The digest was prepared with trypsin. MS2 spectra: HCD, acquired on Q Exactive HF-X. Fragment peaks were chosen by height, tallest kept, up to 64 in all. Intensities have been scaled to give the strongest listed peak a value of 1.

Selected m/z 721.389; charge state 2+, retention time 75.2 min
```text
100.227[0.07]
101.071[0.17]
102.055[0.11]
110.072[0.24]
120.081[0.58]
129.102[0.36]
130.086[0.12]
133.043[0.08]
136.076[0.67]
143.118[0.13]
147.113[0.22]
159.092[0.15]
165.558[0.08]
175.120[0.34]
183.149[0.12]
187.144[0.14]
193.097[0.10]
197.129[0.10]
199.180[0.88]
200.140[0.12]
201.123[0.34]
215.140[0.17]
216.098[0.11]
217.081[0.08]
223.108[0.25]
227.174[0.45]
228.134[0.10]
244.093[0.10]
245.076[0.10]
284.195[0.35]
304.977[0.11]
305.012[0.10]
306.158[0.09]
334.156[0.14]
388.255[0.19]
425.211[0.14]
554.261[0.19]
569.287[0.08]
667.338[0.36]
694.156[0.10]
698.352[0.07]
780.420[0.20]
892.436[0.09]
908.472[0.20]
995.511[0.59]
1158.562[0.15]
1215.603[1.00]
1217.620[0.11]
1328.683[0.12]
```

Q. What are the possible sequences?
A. ILGYSQLLESYR, 0.99

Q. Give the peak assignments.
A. 101.071 is imm. Q | 102.055 is imm. E | 136.076 is imm. Y | 175.120 is y1 | 199.180 is a2 | 216.098 is internal SQ | 217.081 is internal ES | 227.174 is b2 | 284.195 is b3 | 425.211 is y3 | 554.261 is y4 | 667.338 is y5 | 780.420 is y6 | 908.472 is y7 | 995.511 is y8 | 1158.562 is y9 | 1215.603 is y10 | 1328.683 is y11

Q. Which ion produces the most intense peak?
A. m/z 1215.603 is assigned as y10, that is, the last 10 residues (GYSQLLESYR), charge 1+.

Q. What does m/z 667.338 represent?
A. The ion at m/z 667.338 is y5, corresponding to the last 5 residues (LESYR), charge 1+.

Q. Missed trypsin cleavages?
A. None.